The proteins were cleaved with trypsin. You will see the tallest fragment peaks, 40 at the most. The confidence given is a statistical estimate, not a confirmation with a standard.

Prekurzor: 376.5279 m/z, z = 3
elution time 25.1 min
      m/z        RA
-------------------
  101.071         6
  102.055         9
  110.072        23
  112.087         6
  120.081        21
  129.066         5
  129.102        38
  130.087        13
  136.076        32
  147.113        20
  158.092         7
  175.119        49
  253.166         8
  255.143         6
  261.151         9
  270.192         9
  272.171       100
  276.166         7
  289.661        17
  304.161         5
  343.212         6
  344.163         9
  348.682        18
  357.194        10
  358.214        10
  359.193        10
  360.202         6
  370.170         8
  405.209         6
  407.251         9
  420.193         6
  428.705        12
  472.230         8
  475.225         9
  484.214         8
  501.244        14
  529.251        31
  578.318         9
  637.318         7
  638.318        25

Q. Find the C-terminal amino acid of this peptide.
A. Arginine, written R.

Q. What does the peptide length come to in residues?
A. Residues: 9.

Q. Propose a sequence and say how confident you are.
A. LRHNGYDPR
Est. probability: 99%

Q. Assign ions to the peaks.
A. [(110.072, "imm(H)"), (112.087, "imm(R-NH3)"), (136.076, "imm(Y)"), (158.092, "y1-NH3+"), (175.119, "y1+"), (253.166, "b2-NH3+"), (255.143, "y2-NH3+"), (261.151, "b4++"), (270.192, "b2+"), (272.171, "y2+"), (289.661, "b5++"), (370.170, "y3-NH3+"), (407.251, "b3+"), (420.193, "b7-NH3++"), (428.705, "b7++"), (578.318, "b5+")]

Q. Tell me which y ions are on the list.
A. y1 and y2.